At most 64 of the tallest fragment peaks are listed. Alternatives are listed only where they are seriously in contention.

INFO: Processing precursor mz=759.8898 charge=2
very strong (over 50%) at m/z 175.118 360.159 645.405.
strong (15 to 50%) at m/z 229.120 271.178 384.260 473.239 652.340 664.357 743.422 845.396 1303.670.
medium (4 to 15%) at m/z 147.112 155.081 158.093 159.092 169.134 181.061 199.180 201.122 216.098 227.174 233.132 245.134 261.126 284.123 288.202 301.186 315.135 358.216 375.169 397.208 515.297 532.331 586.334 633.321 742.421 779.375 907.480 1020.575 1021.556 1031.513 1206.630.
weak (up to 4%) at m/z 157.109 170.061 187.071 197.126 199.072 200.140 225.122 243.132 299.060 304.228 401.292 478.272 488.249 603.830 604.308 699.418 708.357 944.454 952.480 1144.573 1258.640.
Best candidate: SQPGELKDWFVGR [confident, 99%]
Mods: none
Formula: C69H103N19O20
Theoretical neutral mass: 1517.7627 Da
Precursor mass error: +1.6 ppm
Intensity explained: 33%
Backbone bonds with an ion: 8 of 12
Measured neutral mass: 1517.765 Da
Peptide ends: one end was not made by the enzyme
Labelled peaks: y1-H2O at 157.109; y1-NH3 at 158.093; imm. W at 159.092; y1 at 175.118; b2-NH3 at 199.072; b2 at 216.098; internal PGE at 284.123; internal PGEL at 397.208; y4 at 478.272; y11++ at 652.340; y5 at 664.357; y6 at 779.375; y7 at 907.480; y8 at 1020.575; y10 at 1206.630; y11 at 1303.670

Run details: The biological source of the sample is Homo sapiens. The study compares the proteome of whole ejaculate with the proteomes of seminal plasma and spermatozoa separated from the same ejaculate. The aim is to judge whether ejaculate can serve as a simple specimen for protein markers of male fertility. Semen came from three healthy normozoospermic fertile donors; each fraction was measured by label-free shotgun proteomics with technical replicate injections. Recorded for this sample: material: seminal plasma; clinical group: healthy normozoospermic fertile. Proteolysis was carried out with trypsin. Analysis was carried out on Q Exactive HF.